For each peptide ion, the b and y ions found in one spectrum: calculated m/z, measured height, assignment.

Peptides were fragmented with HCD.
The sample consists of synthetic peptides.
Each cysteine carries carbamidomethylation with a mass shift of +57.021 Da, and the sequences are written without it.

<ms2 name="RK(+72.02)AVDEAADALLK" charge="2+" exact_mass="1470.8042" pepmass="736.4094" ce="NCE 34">
<peak_list>
<Peak Mz="147.11" intensity="71.3" label="y1"/>
<Peak Mz="260.20" intensity="64.2" label="y2"/>
<Peak Mz="373.28" intensity="7.9" label="y3"/>
<Peak Mz="386.20" intensity="13.5" label="b6^2"/>
<Peak Mz="421.72" intensity="42.8" label="b7^2"/>
<Peak Mz="444.32" intensity="23.7" label="y4"/>
<Peak Mz="457.24" intensity="31.4" label="b8^2"/>
<Peak Mz="514.75" intensity="61.0" label="b9^2"/>
<Peak Mz="527.33" intensity="7.7" label="b4"/>
<Peak Mz="550.27" intensity="26.7" label="b10^2"/>
<Peak Mz="642.36" intensity="38.2" label="b5"/>
<Peak Mz="771.40" intensity="31.2" label="b6"/>
<Peak Mz="842.44" intensity="22.3" label="b7"/>
<Peak Mz="1028.50" intensity="100.0" label="b9"/>
<Peak Mz="1044.56" intensity="9.5" label="y10"/>
<Peak Mz="1099.54" intensity="88.3" label="b10"/>
<Peak Mz="1212.62" intensity="98.7" label="b11"/>
<Peak Mz="1325.71" intensity="28.7" label="b12"/>
</peak_list>
</ms2>

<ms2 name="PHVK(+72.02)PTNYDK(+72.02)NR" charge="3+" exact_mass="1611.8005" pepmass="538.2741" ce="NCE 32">
<peak_list>
<Peak Mz="175.12" intensity="33.4" label="y1"/>
<Peak Mz="235.12" intensity="68.2" label="b2"/>
<Peak Mz="245.14" intensity="3.2" label="y3^2"/>
<Peak Mz="267.66" intensity="9.8" label="b4^2"/>
<Peak Mz="289.16" intensity="28.9" label="y2"/>
<Peak Mz="302.66" intensity="1.8" label="y4^2"/>
<Peak Mz="316.18" intensity="14.1" label="b5^2"/>
<Peak Mz="334.19" intensity="21.0" label="b3"/>
<Peak Mz="366.71" intensity="9.9" label="b6^2"/>
<Peak Mz="384.19" intensity="10.1" label="y5^2"/>
<Peak Mz="423.73" intensity="17.4" label="b7^2"/>
<Peak Mz="441.21" intensity="0.8" label="y6^2"/>
<Peak Mz="489.28" intensity="59.2" label="y3"/>
<Peak Mz="505.26" intensity="1.3" label="b8^2"/>
<Peak Mz="534.30" intensity="100.0" label="b4"/>
<Peak Mz="540.26" intensity="16.1" label="y8^2"/>
<Peak Mz="604.30" intensity="95.6" label="y4"/>
<Peak Mz="631.36" intensity="2.1" label="b5"/>
<Peak Mz="732.40" intensity="10.1" label="b6"/>
<Peak Mz="767.37" intensity="48.7" label="y5"/>
<Peak Mz="846.45" intensity="17.1" label="b7"/>
<Peak Mz="881.41" intensity="33.4" label="y6"/>
<Peak Mz="982.46" intensity="3.4" label="y7"/>
<Peak Mz="1009.51" intensity="3.5" label="b8"/>
<Peak Mz="1079.51" intensity="3.5" label="y8"/>
<Peak Mz="1124.54" intensity="2.8" label="b9"/>
</peak_list>
</ms2>

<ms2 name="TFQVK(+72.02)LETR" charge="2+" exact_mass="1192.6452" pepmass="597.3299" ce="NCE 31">
<peak_list>
<Peak Mz="175.12" intensity="100.0" label="y1"/>
<Peak Mz="249.12" intensity="23.8" label="b2"/>
<Peak Mz="276.17" intensity="47.5" label="y2"/>
<Peak Mz="359.71" intensity="5.9" label="y5^2"/>
<Peak Mz="377.18" intensity="18.2" label="b3"/>
<Peak Mz="405.21" intensity="27.1" label="y3"/>
<Peak Mz="473.27" intensity="8.3" label="y7^2"/>
<Peak Mz="476.25" intensity="10.9" label="b4"/>
<Peak Mz="510.27" intensity="2.5" label="b8^2"/>
<Peak Mz="518.29" intensity="29.3" label="y4"/>
<Peak Mz="676.37" intensity="7.4" label="b5"/>
<Peak Mz="718.41" intensity="67.9" label="y5"/>
<Peak Mz="817.48" intensity="90.4" label="y6"/>
<Peak Mz="945.54" intensity="88.6" label="y7"/>
</peak_list>
</ms2>

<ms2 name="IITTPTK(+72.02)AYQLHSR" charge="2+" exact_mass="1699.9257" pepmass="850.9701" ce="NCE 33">
<peak_list>
<Peak Mz="175.12" intensity="18.0" label="y1"/>
<Peak Mz="227.18" intensity="24.2" label="b2"/>
<Peak Mz="262.15" intensity="6.7" label="y2"/>
<Peak Mz="328.22" intensity="11.5" label="b3"/>
<Peak Mz="399.21" intensity="5.3" label="y3"/>
<Peak Mz="512.29" intensity="7.7" label="y4"/>
<Peak Mz="636.84" intensity="48.8" label="y10^2"/>
<Peak Mz="640.35" intensity="5.7" label="y5"/>
<Peak Mz="687.36" intensity="9.1" label="y11^2"/>
<Peak Mz="803.42" intensity="20.6" label="y6"/>
<Peak Mz="874.45" intensity="29.6" label="y7"/>
<Peak Mz="1074.57" intensity="9.2" label="y8"/>
<Peak Mz="1175.62" intensity="10.1" label="y9"/>
<Peak Mz="1272.67" intensity="100.0" label="y10"/>
<Peak Mz="1373.72" intensity="12.0" label="y11"/>
<Peak Mz="1474.76" intensity="30.5" label="y12"/>
</peak_list>
</ms2>

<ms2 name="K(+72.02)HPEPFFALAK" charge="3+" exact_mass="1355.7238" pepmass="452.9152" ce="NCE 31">
<peak_list>
<Peak Mz="147.11" intensity="100.0" label="y1"/>
<Peak Mz="218.15" intensity="56.5" label="y2"/>
<Peak Mz="275.17" intensity="19.3" label="y5^2"/>
<Peak Mz="282.64" intensity="20.1" label="b4^2"/>
<Peak Mz="331.17" intensity="51.8" label="b5^2"/>
<Peak Mz="331.23" intensity="22.0" label="y3"/>
<Peak Mz="397.23" intensity="33.1" label="y7^2"/>
<Peak Mz="402.27" intensity="69.0" label="y4"/>
<Peak Mz="404.70" intensity="1.2" label="b6^2"/>
<Peak Mz="478.24" intensity="11.2" label="b7^2"/>
<Peak Mz="549.34" intensity="94.2" label="y5"/>
<Peak Mz="564.28" intensity="52.4" label="b4"/>
<Peak Mz="570.30" intensity="8.9" label="b9^2"/>
<Peak Mz="578.81" intensity="21.1" label="y10^2"/>
<Peak Mz="696.41" intensity="9.9" label="y6"/>
<Peak Mz="793.46" intensity="32.4" label="y7"/>
<Peak Mz="808.40" intensity="22.9" label="b6"/>
<Peak Mz="955.47" intensity="8.6" label="b7"/>
</peak_list>
</ms2>

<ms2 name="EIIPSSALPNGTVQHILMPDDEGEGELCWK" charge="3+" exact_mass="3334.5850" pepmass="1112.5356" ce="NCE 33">
<peak_list>
<Peak Mz="147.11" intensity="7.6" label="y1"/>
<Peak Mz="243.13" intensity="100.0" label="b2"/>
<Peak Mz="333.19" intensity="10.9" label="y2"/>
<Peak Mz="356.22" intensity="6.8" label="b3"/>
<Peak Mz="493.22" intensity="17.9" label="y3"/>
<Peak Mz="606.31" intensity="17.3" label="y4"/>
<Peak Mz="698.37" intensity="7.2" label="b7"/>
<Peak Mz="792.37" intensity="16.6" label="y6"/>
<Peak Mz="978.43" intensity="13.6" label="y8"/>
<Peak Mz="1107.48" intensity="14.1" label="y9"/>
<Peak Mz="1222.50" intensity="8.3" label="y10"/>
<Peak Mz="1263.08" intensity="41.2" label="y22^2"/>
<Peak Mz="1434.58" intensity="68.3" label="y12"/>
<Peak Mz="1490.69" intensity="17.1" label="y27^2"/>
<Peak Mz="1565.62" intensity="15.3" label="y13"/>
<Peak Mz="1678.71" intensity="12.8" label="y14"/>
</peak_list>
</ms2>

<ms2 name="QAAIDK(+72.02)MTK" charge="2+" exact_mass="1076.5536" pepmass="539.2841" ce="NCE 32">
<peak_list>
<Peak Mz="147.11" intensity="100.0" label="y1"/>
<Peak Mz="200.10" intensity="49.2" label="b2"/>
<Peak Mz="248.16" intensity="22.1" label="y2"/>
<Peak Mz="271.14" intensity="22.8" label="b3"/>
<Peak Mz="290.16" intensity="7.4" label="y4^2"/>
<Peak Mz="350.19" intensity="1.2" label="b6^2"/>
<Peak Mz="379.20" intensity="13.7" label="y3"/>
<Peak Mz="404.22" intensity="5.4" label="y6^2"/>
<Peak Mz="499.25" intensity="6.6" label="b5"/>
<Peak Mz="579.32" intensity="20.9" label="y4"/>
<Peak Mz="694.34" intensity="78.1" label="y5"/>
<Peak Mz="699.37" intensity="2.0" label="b6"/>
<Peak Mz="807.43" intensity="29.8" label="y6"/>
<Peak Mz="830.41" intensity="2.2" label="b7"/>
<Peak Mz="878.47" intensity="40.0" label="y7"/>
<Peak Mz="931.46" intensity="6.2" label="b8"/>
<Peak Mz="949.50" intensity="12.2" label="y8"/>
</peak_list>
</ms2>

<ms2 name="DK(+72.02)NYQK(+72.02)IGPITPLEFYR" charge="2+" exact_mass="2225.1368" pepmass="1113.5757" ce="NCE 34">
<peak_list>
<Peak Mz="175.12" intensity="14.3" label="y1"/>
<Peak Mz="316.15" intensity="23.3" label="b2"/>
<Peak Mz="338.18" intensity="3.7" label="y2"/>
<Peak Mz="430.19" intensity="24.3" label="b3"/>
<Peak Mz="485.25" intensity="9.6" label="y3"/>
<Peak Mz="593.26" intensity="17.2" label="b4"/>
<Peak Mz="614.29" intensity="4.4" label="y4"/>
<Peak Mz="721.32" intensity="4.5" label="b5"/>
<Peak Mz="727.38" intensity="1.2" label="y5"/>
<Peak Mz="824.43" intensity="22.9" label="y6"/>
<Peak Mz="921.43" intensity="9.0" label="b6"/>
<Peak Mz="925.48" intensity="12.6" label="y7"/>
<Peak Mz="1038.56" intensity="1.8" label="y8"/>
<Peak Mz="1135.61" intensity="32.8" label="y9"/>
<Peak Mz="1192.64" intensity="100.0" label="y10"/>
<Peak Mz="1305.72" intensity="39.1" label="y11"/>
<Peak Mz="1505.84" intensity="18.1" label="y12"/>
<Peak Mz="1633.89" intensity="6.7" label="y13"/>
<Peak Mz="1796.96" intensity="2.5" label="y14"/>
<Peak Mz="1911.00" intensity="1.2" label="y15"/>
</peak_list>
</ms2>

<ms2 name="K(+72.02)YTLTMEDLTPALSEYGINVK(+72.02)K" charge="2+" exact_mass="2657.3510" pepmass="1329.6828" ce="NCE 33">
<peak_list>
<Peak Mz="147.11" intensity="94.8" label="y1"/>
<Peak Mz="347.23" intensity="58.0" label="y2"/>
<Peak Mz="364.19" intensity="55.0" label="b2"/>
<Peak Mz="465.23" intensity="75.5" label="b3"/>
<Peak Mz="730.45" intensity="41.8" label="y6"/>
<Peak Mz="893.51" intensity="42.8" label="y7"/>
<Peak Mz="1109.58" intensity="52.9" label="y9"/>
<Peak Mz="1390.76" intensity="100.0" label="y12"/>
</peak_list>
</ms2>

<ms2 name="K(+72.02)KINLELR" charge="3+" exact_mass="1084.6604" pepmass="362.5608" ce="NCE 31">
<peak_list>
<Peak Mz="175.12" intensity="66.0" label="y1"/>
<Peak Mz="209.13" intensity="2.2" label="y3^2"/>
<Peak Mz="265.67" intensity="6.2" label="y4^2"/>
<Peak Mz="278.68" intensity="9.1" label="b4^2"/>
<Peak Mz="288.20" intensity="97.3" label="y2"/>
<Peak Mz="329.22" intensity="31.9" label="b2"/>
<Peak Mz="335.22" intensity="5.7" label="b5^2"/>
<Peak Mz="417.25" intensity="100.0" label="y3"/>
<Peak Mz="442.30" intensity="28.5" label="b3"/>
<Peak Mz="456.28" intensity="1.0" label="b7^2"/>
<Peak Mz="530.33" intensity="42.1" label="y4"/>
<Peak Mz="556.35" intensity="36.8" label="b4"/>
<Peak Mz="644.37" intensity="4.0" label="y5"/>
<Peak Mz="669.43" intensity="4.7" label="b5"/>
<Peak Mz="798.47" intensity="0.9" label="b6"/>
</peak_list>
</ms2>

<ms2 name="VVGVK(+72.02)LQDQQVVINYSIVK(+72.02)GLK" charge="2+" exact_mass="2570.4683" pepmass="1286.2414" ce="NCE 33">
<peak_list>
<Peak Mz="147.11" intensity="43.0" label="y1"/>
<Peak Mz="199.14" intensity="31.9" label="b2"/>
<Peak Mz="256.17" intensity="82.2" label="b3"/>
<Peak Mz="260.20" intensity="11.2" label="y2"/>
<Peak Mz="317.22" intensity="55.2" label="y3"/>
<Peak Mz="355.23" intensity="38.2" label="b4"/>
<Peak Mz="517.33" intensity="100.0" label="y4"/>
<Peak Mz="555.35" intensity="49.3" label="b5"/>
<Peak Mz="616.40" intensity="82.8" label="y5"/>
<Peak Mz="668.43" intensity="19.7" label="b6"/>
<Peak Mz="729.49" intensity="27.8" label="y6"/>
<Peak Mz="796.49" intensity="12.9" label="b7"/>
<Peak Mz="816.52" intensity="44.9" label="y7"/>
<Peak Mz="911.52" intensity="13.9" label="b8"/>
<Peak Mz="979.58" intensity="36.0" label="y8"/>
<Peak Mz="1093.63" intensity="97.7" label="y9"/>
<Peak Mz="1206.71" intensity="69.6" label="y10"/>
<Peak Mz="1305.78" intensity="43.1" label="y11"/>
<Peak Mz="1404.85" intensity="39.3" label="y12"/>
<Peak Mz="1775.99" intensity="19.8" label="y15"/>
</peak_list>
</ms2>

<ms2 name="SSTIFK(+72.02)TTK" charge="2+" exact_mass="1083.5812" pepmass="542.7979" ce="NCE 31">
<peak_list>
<Peak Mz="147.11" intensity="73.0" label="y1"/>
<Peak Mz="175.07" intensity="31.2" label="b2"/>
<Peak Mz="248.16" intensity="10.1" label="y2"/>
<Peak Mz="276.12" intensity="13.1" label="b3"/>
<Peak Mz="348.70" intensity="2.8" label="y5^2"/>
<Peak Mz="349.21" intensity="36.5" label="y3"/>
<Peak Mz="405.24" intensity="7.0" label="y6^2"/>
<Peak Mz="469.75" intensity="0.5" label="b8^2"/>
<Peak Mz="499.28" intensity="4.8" label="y8^2"/>
<Peak Mz="536.27" intensity="5.2" label="b5"/>
<Peak Mz="549.32" intensity="38.0" label="y4"/>
<Peak Mz="696.39" intensity="100.0" label="y5"/>
<Peak Mz="809.48" intensity="41.5" label="y6"/>
<Peak Mz="837.44" intensity="1.4" label="b7"/>
<Peak Mz="910.52" intensity="25.4" label="y7"/>
<Peak Mz="997.56" intensity="1.5" label="y8"/>
</peak_list>
</ms2>

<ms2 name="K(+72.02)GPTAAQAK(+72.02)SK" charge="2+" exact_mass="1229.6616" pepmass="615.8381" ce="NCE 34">
<peak_list>
<Peak Mz="147.11" intensity="29.2" label="y1"/>
<Peak Mz="234.14" intensity="32.8" label="y2"/>
<Peak Mz="258.14" intensity="60.7" label="b2"/>
<Peak Mz="355.20" intensity="16.1" label="b3"/>
<Peak Mz="388.22" intensity="4.1" label="y7^2"/>
<Peak Mz="434.26" intensity="31.8" label="y3"/>
<Peak Mz="456.25" intensity="6.3" label="b4"/>
<Peak Mz="487.27" intensity="87.7" label="y9^2"/>
<Peak Mz="505.30" intensity="44.1" label="y4"/>
<Peak Mz="515.78" intensity="4.9" label="y10^2"/>
<Peak Mz="527.28" intensity="8.3" label="b5"/>
<Peak Mz="598.32" intensity="6.3" label="b6"/>
<Peak Mz="633.36" intensity="30.6" label="y5"/>
<Peak Mz="704.39" intensity="90.6" label="y6"/>
<Peak Mz="726.38" intensity="2.6" label="b7"/>
<Peak Mz="775.43" intensity="96.1" label="y7"/>
<Peak Mz="797.42" intensity="11.5" label="b8"/>
<Peak Mz="876.48" intensity="55.2" label="y8"/>
<Peak Mz="973.53" intensity="100.0" label="y9"/>
<Peak Mz="1030.55" intensity="96.8" label="y10"/>
<Peak Mz="1084.56" intensity="3.9" label="b10"/>
</peak_list>
</ms2>

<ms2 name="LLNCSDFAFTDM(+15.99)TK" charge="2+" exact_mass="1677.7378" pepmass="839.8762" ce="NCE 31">
<peak_list>
<Peak Mz="147.11" intensity="100.0" label="y1"/>
<Peak Mz="227.18" intensity="96.8" label="b2"/>
<Peak Mz="248.16" intensity="9.6" label="y2"/>
<Peak Mz="341.22" intensity="29.2" label="b3"/>
<Peak Mz="395.20" intensity="52.5" label="y3"/>
<Peak Mz="510.22" intensity="34.0" label="y4"/>
<Peak Mz="588.28" intensity="12.0" label="b5"/>
<Peak Mz="611.27" intensity="35.2" label="y5"/>
<Peak Mz="758.34" intensity="68.4" label="y6"/>
<Peak Mz="829.38" intensity="25.2" label="y7"/>
<Peak Mz="976.44" intensity="10.8" label="y8"/>
<Peak Mz="1068.48" intensity="1.8" label="b9"/>
<Peak Mz="1091.47" intensity="50.3" label="y9"/>
<Peak Mz="1178.50" intensity="76.9" label="y10"/>
</peak_list>
</ms2>